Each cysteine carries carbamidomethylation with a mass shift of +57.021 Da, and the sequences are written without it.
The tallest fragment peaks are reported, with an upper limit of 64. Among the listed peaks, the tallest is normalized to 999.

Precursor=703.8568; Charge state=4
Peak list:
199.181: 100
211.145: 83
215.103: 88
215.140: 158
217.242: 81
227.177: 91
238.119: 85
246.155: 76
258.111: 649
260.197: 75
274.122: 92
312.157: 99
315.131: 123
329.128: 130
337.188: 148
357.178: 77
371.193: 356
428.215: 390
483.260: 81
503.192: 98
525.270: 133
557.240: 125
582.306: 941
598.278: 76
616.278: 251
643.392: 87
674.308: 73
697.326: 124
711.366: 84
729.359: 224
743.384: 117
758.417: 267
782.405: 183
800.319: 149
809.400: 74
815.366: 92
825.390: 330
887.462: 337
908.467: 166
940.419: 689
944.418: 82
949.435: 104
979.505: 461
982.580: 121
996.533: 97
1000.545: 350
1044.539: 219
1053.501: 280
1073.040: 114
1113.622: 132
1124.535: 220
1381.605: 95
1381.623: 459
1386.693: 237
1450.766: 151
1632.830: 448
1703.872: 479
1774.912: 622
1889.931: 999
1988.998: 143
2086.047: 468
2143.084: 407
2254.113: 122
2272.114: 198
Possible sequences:
1) [Carbamyl]-DVLGIEGPVDAAFVCEDHHVVHIIK (very likely)
Modified residues: carbamylation on the N-terminus | Molecular formula: C125H194N34O38S | Theoretical neutral mass: 2811.4014 Da | Precursor error: -1.2 ppm | Cleavages seen: 15 of 24 | From protein: Hemopexin (hpx, Q6PHG2) | Species: Danio rerio | Residues whose order the peaks leave open: D1-V2, C15-D17, H18-I23, I24-K25
Peak labels:
1889.931: y16
258.111: b2
1774.912: y15
1703.872: y14
2086.047: y18
1632.830: y13
2143.084: y19
428.215: b4
371.193: b3
1386.693: y11
2272.114: y20
1988.998: y17
2254.113: y20-H2O
982.580: y8
743.384: y12^2+
312.157: int. PVD
357.178: int. GIEG
260.197: y2

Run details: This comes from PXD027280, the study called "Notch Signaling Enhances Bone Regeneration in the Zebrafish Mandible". Taxonomy: Danio rerio. Conditions of this sample: material: regenerating mandible tissue. Proteolytic enzyme: trypsin. Measurements were performed with Q Exactive HF as the instrument. Note that fragments of known charge are reported as if singly charged.